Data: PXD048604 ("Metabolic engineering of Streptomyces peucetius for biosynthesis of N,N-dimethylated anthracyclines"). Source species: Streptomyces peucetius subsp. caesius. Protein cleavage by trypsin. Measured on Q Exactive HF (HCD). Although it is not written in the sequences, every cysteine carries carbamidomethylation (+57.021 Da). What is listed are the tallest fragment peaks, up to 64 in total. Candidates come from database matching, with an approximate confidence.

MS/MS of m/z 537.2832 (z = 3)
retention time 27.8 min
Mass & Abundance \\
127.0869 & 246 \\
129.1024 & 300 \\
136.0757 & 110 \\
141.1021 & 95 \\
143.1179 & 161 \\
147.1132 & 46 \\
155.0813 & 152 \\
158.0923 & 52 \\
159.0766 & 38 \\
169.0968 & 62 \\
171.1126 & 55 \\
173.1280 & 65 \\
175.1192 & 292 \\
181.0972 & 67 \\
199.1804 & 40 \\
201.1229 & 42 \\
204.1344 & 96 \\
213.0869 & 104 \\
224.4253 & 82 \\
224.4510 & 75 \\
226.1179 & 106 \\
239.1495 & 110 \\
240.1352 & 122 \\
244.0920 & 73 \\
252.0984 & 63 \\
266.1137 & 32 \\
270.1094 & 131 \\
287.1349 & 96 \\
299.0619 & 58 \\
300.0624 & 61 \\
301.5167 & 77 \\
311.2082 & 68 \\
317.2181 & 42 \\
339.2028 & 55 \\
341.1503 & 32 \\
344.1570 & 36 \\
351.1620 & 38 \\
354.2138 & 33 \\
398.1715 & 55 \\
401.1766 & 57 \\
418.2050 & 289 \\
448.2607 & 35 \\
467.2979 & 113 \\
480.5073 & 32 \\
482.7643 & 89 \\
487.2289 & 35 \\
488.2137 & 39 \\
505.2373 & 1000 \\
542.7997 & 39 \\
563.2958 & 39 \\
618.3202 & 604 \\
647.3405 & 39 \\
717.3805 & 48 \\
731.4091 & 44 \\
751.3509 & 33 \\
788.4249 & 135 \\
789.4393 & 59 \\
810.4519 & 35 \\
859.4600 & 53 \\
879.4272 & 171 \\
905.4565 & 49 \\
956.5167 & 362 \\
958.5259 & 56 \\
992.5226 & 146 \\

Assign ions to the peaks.
127.0869: a2, 141.1021: internal PA-CO, 143.1179: internal GI-CO, 155.0813: b2, 158.0923: y1-NH3, 169.0968: internal PA, 171.1126: internal GI, 173.1280: internal LS-CO, 175.1192: y1, 181.0972: y3^2, 201.1229: internal LS, 213.0869: internal PD, 226.1179: internal PAG, 244.0920: internal DQ, 252.0984: b3-H2O, 270.1094: b3, 287.1349: y2-NH3, 339.2028: internal PAGI, 344.1570: y3-NH3, 354.2138: internal QKP, 398.1715: b4, 401.1766: y4-NH3, 418.2050: y4, 487.2289: y5-H2O, 488.2137: y5-NH3, 505.2373: y5, 542.7997: y11^2, 618.3202: y6, 731.4091: y7, 788.4249: y8, 859.4600: y9, 879.4272: b9, 956.5167: y10, 992.5226: b10

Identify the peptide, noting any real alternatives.
GPDQQKPAGILSGGER
Confidence: near certain

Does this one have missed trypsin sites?
Zero.